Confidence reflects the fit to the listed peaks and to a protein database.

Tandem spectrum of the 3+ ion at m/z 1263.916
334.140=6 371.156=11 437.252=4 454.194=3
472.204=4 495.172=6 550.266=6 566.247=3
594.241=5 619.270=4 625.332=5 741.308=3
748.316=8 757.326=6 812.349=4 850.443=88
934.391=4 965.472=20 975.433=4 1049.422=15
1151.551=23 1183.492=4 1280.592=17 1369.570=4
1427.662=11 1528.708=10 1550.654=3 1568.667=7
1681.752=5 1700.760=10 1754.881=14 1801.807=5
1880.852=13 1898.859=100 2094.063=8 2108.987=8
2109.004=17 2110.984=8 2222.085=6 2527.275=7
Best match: SYEDVFAGDAQWQALPIPTGDTFEWDPQSTYVR
Confidence in the match: very strong
Mods: none
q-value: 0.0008
From protein: Aconitate hydratase (acnA, A0ABY3YWV9)
Organism: Streptomyces rimosus
Order taken from the database: S1-D4, G8-Q11, Q13-A14, P16-I17, G20-D21, P27-Q28, S29-T30, Y31-R33
Ion assignments: int(PTGD) 371.156; y3 437.252; int(PTGDT) 472.204; b4 495.172; a5 566.247; b5 594.241; int(PTGDTF) 619.270; y5 625.332; b6 741.308; b7 812.349; y7 850.443; y8 965.472; y9 1151.551; b11 1183.492; y10 1280.592; b12 1369.570; y11 1427.662; y12 1528.708; b14-H2O 1550.654; b14 1568.667; b15 1681.752; y14 1700.760; y15 1801.807; y16-H2O 1880.852; y16 1898.859; y18 2108.987; y19 2222.085

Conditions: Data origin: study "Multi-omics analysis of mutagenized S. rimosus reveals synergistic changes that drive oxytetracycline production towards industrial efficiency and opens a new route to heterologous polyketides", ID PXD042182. The sample is from Streptomyces rimosus subsp. rimosus. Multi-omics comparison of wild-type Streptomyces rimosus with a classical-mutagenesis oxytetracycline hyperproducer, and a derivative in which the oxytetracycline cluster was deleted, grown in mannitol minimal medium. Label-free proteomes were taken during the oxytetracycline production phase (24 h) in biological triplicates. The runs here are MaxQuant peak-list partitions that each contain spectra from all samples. Protease used: trypsin. The instrument in this experiment was Q Exactive HF. Multiply charged fragments may be listed at their singly charged m/z, since the data were charge-deconvoluted.